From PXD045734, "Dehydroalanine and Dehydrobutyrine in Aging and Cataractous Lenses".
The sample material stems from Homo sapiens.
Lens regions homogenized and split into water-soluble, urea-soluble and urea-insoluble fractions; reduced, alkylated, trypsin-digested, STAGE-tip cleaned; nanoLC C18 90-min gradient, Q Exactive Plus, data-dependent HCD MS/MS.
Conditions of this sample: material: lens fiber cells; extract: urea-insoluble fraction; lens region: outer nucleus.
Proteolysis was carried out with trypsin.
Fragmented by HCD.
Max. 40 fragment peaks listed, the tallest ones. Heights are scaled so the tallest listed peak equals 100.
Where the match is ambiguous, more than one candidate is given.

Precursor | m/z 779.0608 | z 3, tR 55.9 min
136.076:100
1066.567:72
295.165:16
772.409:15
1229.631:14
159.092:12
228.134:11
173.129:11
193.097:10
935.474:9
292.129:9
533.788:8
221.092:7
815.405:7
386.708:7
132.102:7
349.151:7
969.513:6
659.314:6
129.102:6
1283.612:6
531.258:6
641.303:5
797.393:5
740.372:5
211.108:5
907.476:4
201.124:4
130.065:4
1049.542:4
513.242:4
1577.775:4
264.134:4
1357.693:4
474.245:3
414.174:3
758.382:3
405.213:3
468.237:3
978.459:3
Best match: VQSGTWVGYQYPGYRGLQYL
How sure: 99%
Runners-up: none found
PTMs: none
Formula: C110H155N27O30
Mass error: +7.4 ppm
Explained intensity: 81%
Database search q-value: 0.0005
Protein: Beta-crystallin B2 (CRYBB2, P43320)
Protein positions: 146-165
Taxon: Homo sapiens
Cleavage: one end was not made by the enzyme
Fragment assignments:
136.076:100 [immonium Y]
1066.567:72 [y9]
295.165:16 [y2]
772.409:15 [?]
1229.631:14 [y10]
159.092:12 [immonium W]
228.134:11 [b2]
173.129:11 [?]
193.097:10 [GY-CO internal]
935.474:9 [?]
292.129:9 [YQ internal]
533.788:8 [y9²⁺]
221.092:7 [GY internal]
815.405:7 [b8]
386.708:7 [?]
132.102:7 [y1]
349.151:7 [GYQ internal]
969.513:6 [y8]
659.314:6 [b6]
129.102:6 [?]
1283.612:6 [?]
531.258:6 [?]
641.303:5 [b6-H2O]
797.393:5 [b8-H2O]
740.372:5 [b7-H2O]
211.108:5 [b2-NH3]
907.476:4 [?]
201.124:4 [?]
130.065:4 [?]
1049.542:4 [y9-NH3]
513.242:4 [?]
1577.775:4 [y13]
264.134:4 [YQ-CO internal]
1357.693:4 [y11]
474.245:3 [PGYR internal]
414.174:3 [?]
758.382:3 [b7]
405.213:3 [y3-H2O]
468.237:3 [?]
978.459:3 [b9]